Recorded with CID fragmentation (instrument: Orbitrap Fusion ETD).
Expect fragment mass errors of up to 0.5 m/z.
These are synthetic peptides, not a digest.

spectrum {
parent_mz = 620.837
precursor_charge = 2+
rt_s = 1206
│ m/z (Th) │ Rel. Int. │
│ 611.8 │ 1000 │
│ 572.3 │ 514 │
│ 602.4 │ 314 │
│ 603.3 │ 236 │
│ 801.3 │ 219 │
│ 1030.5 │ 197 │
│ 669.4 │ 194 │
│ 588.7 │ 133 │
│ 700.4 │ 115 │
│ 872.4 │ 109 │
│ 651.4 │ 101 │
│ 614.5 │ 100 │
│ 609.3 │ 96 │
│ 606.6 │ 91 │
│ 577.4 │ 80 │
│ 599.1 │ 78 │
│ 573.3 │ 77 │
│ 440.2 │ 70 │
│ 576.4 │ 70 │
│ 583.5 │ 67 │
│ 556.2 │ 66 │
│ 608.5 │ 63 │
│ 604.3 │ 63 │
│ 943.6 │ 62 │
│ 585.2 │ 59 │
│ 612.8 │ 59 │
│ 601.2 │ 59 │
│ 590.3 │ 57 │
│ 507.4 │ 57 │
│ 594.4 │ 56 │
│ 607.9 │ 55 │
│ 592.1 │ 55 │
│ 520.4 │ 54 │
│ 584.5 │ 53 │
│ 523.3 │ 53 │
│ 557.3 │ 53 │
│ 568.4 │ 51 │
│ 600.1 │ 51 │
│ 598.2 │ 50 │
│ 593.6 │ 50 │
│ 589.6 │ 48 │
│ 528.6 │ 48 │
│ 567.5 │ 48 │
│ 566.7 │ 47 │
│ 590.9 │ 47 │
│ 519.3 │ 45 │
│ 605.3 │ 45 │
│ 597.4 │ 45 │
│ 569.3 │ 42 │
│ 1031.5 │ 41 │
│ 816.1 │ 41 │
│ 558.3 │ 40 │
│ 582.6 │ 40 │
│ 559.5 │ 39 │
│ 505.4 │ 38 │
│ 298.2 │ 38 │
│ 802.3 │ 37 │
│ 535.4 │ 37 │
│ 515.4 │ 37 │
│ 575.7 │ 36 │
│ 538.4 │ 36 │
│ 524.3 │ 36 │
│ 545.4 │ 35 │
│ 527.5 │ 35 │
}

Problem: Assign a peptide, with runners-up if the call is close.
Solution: PLSAATQPGSVGR (almost certain)

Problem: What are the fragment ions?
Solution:
* 572.3 = y6+
* 700.4 = y7+
* 801.3 = y8+
* 872.4 = y9+
* 943.6 = y10+
* 1030.5 = y11+
* 298.2 = b3+
* 440.2 = b5+
* 669.4 = b7+
* 523.3 = b6-H2O+
* 651.4 = b7-H2O+
* 611.8 = prec-H2O++
* 573.3 = y6+ isotope
* 802.3 = y8+ isotope
* 1031.5 = y11+ isotope

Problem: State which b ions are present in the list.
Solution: b3, b5 and b7.